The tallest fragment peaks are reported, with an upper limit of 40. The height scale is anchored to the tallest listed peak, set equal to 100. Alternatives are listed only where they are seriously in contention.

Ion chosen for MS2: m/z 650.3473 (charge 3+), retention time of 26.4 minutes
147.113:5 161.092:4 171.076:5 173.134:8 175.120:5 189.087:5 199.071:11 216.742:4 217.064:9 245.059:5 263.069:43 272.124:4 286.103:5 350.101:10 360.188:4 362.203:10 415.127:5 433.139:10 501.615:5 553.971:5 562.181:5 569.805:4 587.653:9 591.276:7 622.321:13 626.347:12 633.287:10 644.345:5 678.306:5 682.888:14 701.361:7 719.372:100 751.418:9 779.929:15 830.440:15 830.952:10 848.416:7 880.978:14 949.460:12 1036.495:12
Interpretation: STTTGHLIYKC[Carbamidomethyl]GGIDK[Trimethyl]R
Probability: 55%
Also possible: STTTGHLIYK[Trimethyl]C[Carbamidomethyl]GGIDKR, probability 30%
These differ only in where the modification sits.
Neutral mass: 1948.020 Da
Annotated peaks (first sequence):
175.120  y1
173.134  y2 2+
569.805  y9 2+
626.347  y10 2+
682.888  y11 2+
751.418  y12 2+
779.929  y13 2+
553.971  y14 3+
880.978  y15 2+
587.653  y15 3+
189.087  b2
171.076  b2-H2O
272.124  b3-H2O
161.092  a2
644.345  precursor-H2O 3+

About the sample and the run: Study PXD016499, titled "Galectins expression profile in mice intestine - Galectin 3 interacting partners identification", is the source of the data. Species: Mus musculus. Conditions of this sample: strain: C57BL/6; material: jejunum enterocytes. Protein digestion was performed with trypsin. The spectra were recorded with HCD fragmentation.